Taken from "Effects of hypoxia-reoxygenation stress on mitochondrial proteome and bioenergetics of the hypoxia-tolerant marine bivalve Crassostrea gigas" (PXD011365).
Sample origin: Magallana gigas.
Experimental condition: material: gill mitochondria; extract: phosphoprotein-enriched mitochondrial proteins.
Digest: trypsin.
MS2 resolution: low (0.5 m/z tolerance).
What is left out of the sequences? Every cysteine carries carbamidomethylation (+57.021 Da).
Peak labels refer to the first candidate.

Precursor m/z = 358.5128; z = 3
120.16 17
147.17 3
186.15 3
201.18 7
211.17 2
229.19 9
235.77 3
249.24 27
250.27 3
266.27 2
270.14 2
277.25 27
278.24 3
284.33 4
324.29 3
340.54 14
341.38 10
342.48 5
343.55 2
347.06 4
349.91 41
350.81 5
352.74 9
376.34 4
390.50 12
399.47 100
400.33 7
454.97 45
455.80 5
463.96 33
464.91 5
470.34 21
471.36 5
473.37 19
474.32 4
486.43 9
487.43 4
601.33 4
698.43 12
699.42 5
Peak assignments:
* 147.17 = y(1)
* 284.33 = y(2)
* 470.34 = y(3)
* 235.77 = y(3)^2
* 601.33 = y(4)
* 698.43 = y(5)
* 349.91 = y(5)^2
* 399.47 = y(6)^2
* 463.96 = y(7)^2
* 277.25 = b(2)
* 376.34 = b(3)
* 473.37 = b(4)
* 266.27 = y(2)-H2O
* 454.97 = y(7)-H2O^2
* 249.24 = a(2)
* 352.74 = precursor-H2O^3
* 120.16 = imm. F
* 471.36 = y(3) 13C
* 474.32 = b(4) 13C
* 699.42 = y(5) 13C
Best match: FEVPMWHK
Confidence in the match: 99%
Mods: none; Monoisotopic mass: 1072.5164 Da; Precursor error: +0.1 ppm; Cleavages seen: 7 of 7; Protein match: Uncharacterized protein (A0A8W8KRI6); Position in protein: 107-114; Species: Magallana gigas